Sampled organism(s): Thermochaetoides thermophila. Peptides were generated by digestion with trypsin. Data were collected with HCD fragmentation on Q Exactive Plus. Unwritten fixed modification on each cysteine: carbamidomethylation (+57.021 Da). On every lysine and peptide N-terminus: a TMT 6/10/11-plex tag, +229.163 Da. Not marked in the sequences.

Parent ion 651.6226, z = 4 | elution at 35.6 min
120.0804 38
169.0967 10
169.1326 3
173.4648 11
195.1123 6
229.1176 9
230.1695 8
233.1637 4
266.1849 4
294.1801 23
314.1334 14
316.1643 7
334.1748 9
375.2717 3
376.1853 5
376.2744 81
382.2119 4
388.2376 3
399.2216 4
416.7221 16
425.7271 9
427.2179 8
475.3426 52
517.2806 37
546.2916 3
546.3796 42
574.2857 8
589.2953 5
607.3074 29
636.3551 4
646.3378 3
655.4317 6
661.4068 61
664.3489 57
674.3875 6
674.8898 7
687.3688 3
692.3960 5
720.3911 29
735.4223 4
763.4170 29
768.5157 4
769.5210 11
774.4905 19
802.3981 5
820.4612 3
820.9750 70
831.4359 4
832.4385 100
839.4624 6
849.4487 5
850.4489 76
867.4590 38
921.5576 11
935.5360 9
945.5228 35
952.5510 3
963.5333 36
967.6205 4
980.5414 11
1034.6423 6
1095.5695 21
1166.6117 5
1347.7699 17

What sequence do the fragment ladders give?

Taking the precursor at m/z 651.6226 with its charge of 4+, we get a neutral mass of 2602.461 Da.

y-ion ladder, read starting at the C-terminus, from H2O plus a proton (19.018):
y1 376.2744: +357.2566 = K(+229.16)
y2 475.3426: +99.0682 = V
y3 546.3796: +71.0370 = A
y4 661.4068: +115.0272 = D
y5 774.4905: +113.0837 = L/I
y6 921.5576: +147.0671 = F
y7 1034.6423: +113.0847 = L/I
y(n) 1347.7699: +313.1276 = an unassigned stretch
Difference between MH+ and the last y ion: 1255.70 = an unassigned stretch

b ions, from the N-terminus, starting at a proton (1.007):
b2 388.2376: +387.2303 = a gap that could be A + S, or G + T, after taking off the terminal +229.16
b3 517.2806: +129.0430 = E
b4 664.3489: +147.0683 = F
b5 763.4170: +99.0681 = V
b6 850.4489: +87.0319 = S
b7 963.5333: +113.0844 = L/I

Given the precursor mass, the b ion at 963.5333 and the y ion at 1347.7699 break bonds that are 293.17 apart: a gap that could be H + R

These steps get as far as (387.2303 Da)EFVSL(293.17 Da)(313.1276 Da)LFLDAVK, leaving the gaps open. L stands for leucine or isoleucine, which have the same mass.

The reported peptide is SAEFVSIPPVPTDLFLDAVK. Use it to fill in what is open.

- (+229.16)-SA: calculated 387.232, observed 387.2303
- PPV: calculated 293.174, observed 293.17
- PTD: calculated 313.127, observed 313.1276
Peptide mass: 2602.466 Da (calculated).

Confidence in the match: almost certain, 99%
Peak assignments:
120.0804: Imm-F
195.1123: internal PP
229.1176: internal DL
230.1695: tag ion
294.1801: internal PPV
314.1334: internal PTD
316.1643: internal FVS-H2O
334.1748: internal FVS
376.1853: internal EFV
376.2744: y1
388.2376: b2
399.2216: internal LDAV
427.2179: internal PTDL
475.3426: y2
517.2806: b3
546.3796: y3
574.2857: internal PTDLF
607.3074: internal PPVPTD
636.3551: a4
646.3378: b4-H2O
661.4068: y4
664.3489: b4
674.3875: y10++
674.8898: y10++ iso1
687.3688: internal PTDLFL
735.4223: a5
763.4170: b5
774.4905: y5
820.9750: y13++
832.4385: b6-H2O
850.4489: b6
921.5576: y6
935.5360: a7
945.5228: b7-H2O
963.5333: b7
1034.6423: y7
1347.7699: y10